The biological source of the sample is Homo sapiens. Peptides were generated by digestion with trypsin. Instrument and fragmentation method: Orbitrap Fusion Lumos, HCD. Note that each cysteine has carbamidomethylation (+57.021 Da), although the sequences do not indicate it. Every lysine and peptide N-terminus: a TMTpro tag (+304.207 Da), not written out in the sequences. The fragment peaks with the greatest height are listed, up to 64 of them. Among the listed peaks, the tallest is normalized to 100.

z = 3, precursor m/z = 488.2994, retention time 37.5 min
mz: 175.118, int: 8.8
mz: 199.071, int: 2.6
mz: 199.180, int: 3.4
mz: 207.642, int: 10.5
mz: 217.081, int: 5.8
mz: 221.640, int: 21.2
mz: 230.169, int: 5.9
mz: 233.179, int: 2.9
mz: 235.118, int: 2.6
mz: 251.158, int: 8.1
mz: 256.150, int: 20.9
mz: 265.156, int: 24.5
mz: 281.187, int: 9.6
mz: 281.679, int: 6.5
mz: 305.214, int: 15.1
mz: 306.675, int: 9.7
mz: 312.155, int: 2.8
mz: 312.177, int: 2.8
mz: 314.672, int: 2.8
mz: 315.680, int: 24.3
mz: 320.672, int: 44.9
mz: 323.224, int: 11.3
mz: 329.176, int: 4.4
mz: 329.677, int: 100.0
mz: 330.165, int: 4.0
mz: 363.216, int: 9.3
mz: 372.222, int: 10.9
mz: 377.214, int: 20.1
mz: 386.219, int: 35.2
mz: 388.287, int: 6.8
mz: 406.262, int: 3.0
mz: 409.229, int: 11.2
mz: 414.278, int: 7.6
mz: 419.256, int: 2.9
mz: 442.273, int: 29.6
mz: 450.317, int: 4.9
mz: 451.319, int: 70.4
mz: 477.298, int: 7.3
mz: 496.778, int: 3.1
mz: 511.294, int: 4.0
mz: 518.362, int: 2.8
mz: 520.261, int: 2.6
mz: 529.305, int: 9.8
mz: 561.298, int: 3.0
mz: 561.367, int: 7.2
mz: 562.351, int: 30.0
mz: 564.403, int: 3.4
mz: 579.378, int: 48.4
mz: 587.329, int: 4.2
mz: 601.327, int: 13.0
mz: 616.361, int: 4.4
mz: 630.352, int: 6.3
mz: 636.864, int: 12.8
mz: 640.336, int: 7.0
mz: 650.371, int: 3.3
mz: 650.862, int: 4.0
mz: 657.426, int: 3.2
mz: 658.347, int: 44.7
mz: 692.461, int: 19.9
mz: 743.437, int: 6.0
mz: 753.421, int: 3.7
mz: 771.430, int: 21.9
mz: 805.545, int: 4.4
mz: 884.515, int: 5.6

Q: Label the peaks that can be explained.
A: internal SE-H2O at 199.071 | internal SE at 217.081 | b1++ at 221.640 | b2-H2O++ at 256.150 | b2++ at 265.156 | y2-NH3++ at 281.679 | tag ion at 305.214 | internal SEL-H2O at 312.155 | b3-H2O++ at 320.672 | b3++ at 329.677 | internal SEL at 330.165 | b4-H2O++ at 377.214 | b4++ at 386.219 | a1 at 414.278 | b1 at 442.273 | y1 at 451.319 | b2-H2O at 511.294 | b2 at 529.305 | y2-H2O at 561.367 | y2-NH3 at 562.351 | y2 at 579.378 | a3 at 630.352 | b3-H2O at 640.336 | b3 at 658.347 | y3 at 692.461 | a4 at 743.437 | b4-H2O at 753.421 | b4 at 771.430 | y4 at 805.545 | b5 at 884.515

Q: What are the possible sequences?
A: HSELLQK (firm, 99%)

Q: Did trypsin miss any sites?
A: The peptide contains none.